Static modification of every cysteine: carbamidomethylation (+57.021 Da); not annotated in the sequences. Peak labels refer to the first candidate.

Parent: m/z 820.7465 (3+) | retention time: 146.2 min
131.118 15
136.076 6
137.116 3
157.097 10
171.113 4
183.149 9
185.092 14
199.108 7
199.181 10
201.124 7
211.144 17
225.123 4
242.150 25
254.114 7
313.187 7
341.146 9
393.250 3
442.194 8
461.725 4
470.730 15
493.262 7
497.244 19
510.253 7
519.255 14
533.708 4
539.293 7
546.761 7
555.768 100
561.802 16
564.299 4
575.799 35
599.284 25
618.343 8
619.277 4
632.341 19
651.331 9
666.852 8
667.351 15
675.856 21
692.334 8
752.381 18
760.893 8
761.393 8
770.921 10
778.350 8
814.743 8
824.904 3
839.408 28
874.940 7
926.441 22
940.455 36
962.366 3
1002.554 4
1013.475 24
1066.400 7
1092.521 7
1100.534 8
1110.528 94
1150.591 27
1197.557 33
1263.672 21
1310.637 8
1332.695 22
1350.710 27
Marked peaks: y(5) (493.262) | y(6) (564.299) | y(7) (651.331) | y(8) (752.381) | y(10) (926.441) | y(11) (1013.475) | y(12) (1110.528) | y(12)^2 (555.768) | y(13) (1197.557) | y(13)^2 (599.284) | y(14) (1310.637) | y(16)^2 (760.893) | b(2) (199.108) | b(4) (442.194) | b(6) (692.334) | b(7) (839.408) | b(8) (940.455) | b(8)^2 (470.730) | b(9)^2 (519.255) | b(10) (1150.591) | b(10)^2 (575.799) | b(11) (1263.672) | b(11)^2 (632.341) | b(12) (1350.710) | b(12)^2 (675.856) | y(2)-NH3 (201.124) | y(12)-H2O (1092.521) | y(12)-H2O^2 (546.761) | b(8)-H2O^2 (461.725) | b(9)-H2O^2 (510.253) | b(12)-H2O (1332.695) | b(12)-H2O^2 (666.852) | a(2) (171.113) | prec-H2O^3 (814.743) | int SP-CO (157.097) | int PL-CO (183.149) | int SP (185.092) | int PL (211.144) | y(16)^2 M+1 (761.393)
Rank 1: PTQDLHFTPLLSPSSSTSASSTAK
Posterior probability: 0.99
PTMs: none | Molecular formula: C106H170N28O39 | Monoisotopic mass: 2459.2180 Da | Precursor error: -0.1 ppm | Share of listed intensity explained: 78% | Protein match: Protein TANC1 (TANC1, Q9C0D5) | Taxon: Homo sapiens | Measured neutral mass: 2459.218 Da

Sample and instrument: Sample organism: Homo sapiens. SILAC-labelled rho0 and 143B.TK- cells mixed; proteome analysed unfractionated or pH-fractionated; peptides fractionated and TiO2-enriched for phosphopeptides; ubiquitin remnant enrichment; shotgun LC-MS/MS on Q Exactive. Recorded for this sample: material: cells; strain: 143B.TK- and its rho0 derivative (mixed); method: SILAC labelling, Q Exactive; silac mix: rho0 cells versus parental 143B.TK- cells. Fragmented by HCD.